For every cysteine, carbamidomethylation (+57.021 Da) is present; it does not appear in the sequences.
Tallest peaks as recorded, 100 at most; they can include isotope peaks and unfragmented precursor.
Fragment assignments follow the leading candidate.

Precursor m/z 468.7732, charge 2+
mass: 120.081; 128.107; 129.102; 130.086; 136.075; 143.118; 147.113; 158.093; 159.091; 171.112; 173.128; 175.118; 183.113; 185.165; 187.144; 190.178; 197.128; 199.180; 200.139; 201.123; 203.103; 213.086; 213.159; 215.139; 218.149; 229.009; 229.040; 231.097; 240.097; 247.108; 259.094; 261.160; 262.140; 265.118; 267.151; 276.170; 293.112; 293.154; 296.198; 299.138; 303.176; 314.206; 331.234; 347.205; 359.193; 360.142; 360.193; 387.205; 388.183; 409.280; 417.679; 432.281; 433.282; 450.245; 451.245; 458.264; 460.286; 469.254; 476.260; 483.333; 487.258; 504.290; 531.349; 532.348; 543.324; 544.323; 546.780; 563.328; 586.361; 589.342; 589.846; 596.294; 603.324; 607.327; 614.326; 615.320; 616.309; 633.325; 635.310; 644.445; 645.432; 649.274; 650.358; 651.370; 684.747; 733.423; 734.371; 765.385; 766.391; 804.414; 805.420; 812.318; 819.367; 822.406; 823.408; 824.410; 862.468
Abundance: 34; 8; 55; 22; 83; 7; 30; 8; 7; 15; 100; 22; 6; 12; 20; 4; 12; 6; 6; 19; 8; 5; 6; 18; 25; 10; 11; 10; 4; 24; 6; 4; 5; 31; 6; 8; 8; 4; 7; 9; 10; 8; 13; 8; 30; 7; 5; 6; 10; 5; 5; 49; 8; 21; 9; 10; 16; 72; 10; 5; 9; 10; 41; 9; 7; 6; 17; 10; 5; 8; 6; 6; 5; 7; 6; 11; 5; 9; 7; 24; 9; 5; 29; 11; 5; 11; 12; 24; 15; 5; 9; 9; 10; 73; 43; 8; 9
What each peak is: 136.075 = imm(Y), 129.102 = y1-H2O, 432.281 = y4, 531.349 = y5, 265.118 = a2, 147.113 = y1, 218.149 = y2, 130.086 = y1-NH3, 201.123 = y2-NH3, 331.234 = y3, 388.183 = b3-H2O, 487.258 = b4-H2O, 532.348 = y5 iso1, 293.112 = b2, 433.282 = y4 iso1, 314.206 = y3-NH3, 200.139 = y2-H2O
Sequences that fit:
- EYLVTLAK: confident, 99%
Calculated mass: 935.5328 Da; Share of listed intensity explained: 29%; Backbone bonds with an ion: 6 of 7; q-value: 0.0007; Observed mass: 935.532 Da; Order not fixed by the main ion series: E1-Y2
Likely also present: IGDSLFGAR, 2+, precursor 468.25. Ions: 171.112 = b2, 175.118 = y1, 303.176 = y3, 450.245 = y4, 563.328 = y5, 633.325 = b6, 650.358 = y6, 765.385 = y7, 822.406 = y8

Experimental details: The specimen is from Homo sapiens. Conditions of this sample: material: frontal cortex; clinical group: Alzheimer's disease. Cleaved with trypsin. Instrument and fragmentation method: Orbitrap Eclipse, HCD.